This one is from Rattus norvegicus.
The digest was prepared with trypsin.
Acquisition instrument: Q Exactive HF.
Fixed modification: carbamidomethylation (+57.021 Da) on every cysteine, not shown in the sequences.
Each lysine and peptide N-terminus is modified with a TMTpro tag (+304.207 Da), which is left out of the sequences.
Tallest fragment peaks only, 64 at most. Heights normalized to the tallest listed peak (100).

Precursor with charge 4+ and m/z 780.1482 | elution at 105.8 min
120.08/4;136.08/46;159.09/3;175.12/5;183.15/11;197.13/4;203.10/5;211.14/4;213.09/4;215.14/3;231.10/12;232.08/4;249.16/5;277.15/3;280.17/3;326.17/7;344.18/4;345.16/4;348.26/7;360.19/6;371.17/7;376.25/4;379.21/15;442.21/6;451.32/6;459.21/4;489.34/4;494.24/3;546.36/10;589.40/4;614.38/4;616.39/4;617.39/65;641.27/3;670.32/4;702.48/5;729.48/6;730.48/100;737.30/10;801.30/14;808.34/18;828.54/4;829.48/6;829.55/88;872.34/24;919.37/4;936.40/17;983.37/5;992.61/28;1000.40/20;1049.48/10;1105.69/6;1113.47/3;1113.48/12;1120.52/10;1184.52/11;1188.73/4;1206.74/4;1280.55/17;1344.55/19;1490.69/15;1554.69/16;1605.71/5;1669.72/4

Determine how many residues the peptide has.
Residues: 25.

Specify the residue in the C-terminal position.
Residue: arginine (R).

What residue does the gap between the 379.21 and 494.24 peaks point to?
The residue mass of aspartate (D) is 115.03, which matches the gap of 115.03.

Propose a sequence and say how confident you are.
{"ALGAIVYITEIDPICALQACM[Oxidation]DGFR": 0.99}

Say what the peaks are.
730.48 [b5], 829.55 [b6], 617.39 [b4], 136.08 [Y immonium], 992.61 [b7], 872.34 [y7], 1000.40 [y8], 1344.55 [y11], 808.34 [y7-CH4SO], 1280.55 [y11-CH4SO], 936.40 [y8-CH4SO], 1554.69 [y13], 379.21 [y3], 1490.69 [y13-CH4SO], 801.30 [y6], 1113.48 [y9], 231.10 [TE internal], 1184.52 [y10], 183.15 [PI-CO internal], 546.36 [b3], 1120.52 [y10-CH4SO], 1049.48 [y9-CH4SO], 737.30 [y6-CH4SO], 326.17 [IDP internal], 371.17 [PIC internal], 348.26 [a1], 442.21 [PICA internal], 1105.69 [b8], 702.48 [a5], 249.16 [YI-CO internal], 983.37 [y8-NH3], 175.12 [y1], 203.10 [TE-CO internal], 1605.71 [y14-CH4SO], 211.14 [PI internal], 459.21 [TEID internal], 120.08 [F immonium], 376.25 [b1], 1188.73 [b9-H2O], 489.34 [b2], 1669.72 [y14], 232.08 [CA internal], 589.40 [a4], 213.09 [DP internal], 197.13 [IT-H2O internal], 345.16 [ICA internal], 344.18 [ITE internal], 1206.74 [b9], 641.27 [y5], 494.24 [y4], 277.15 [YI internal], 215.14 [IT internal]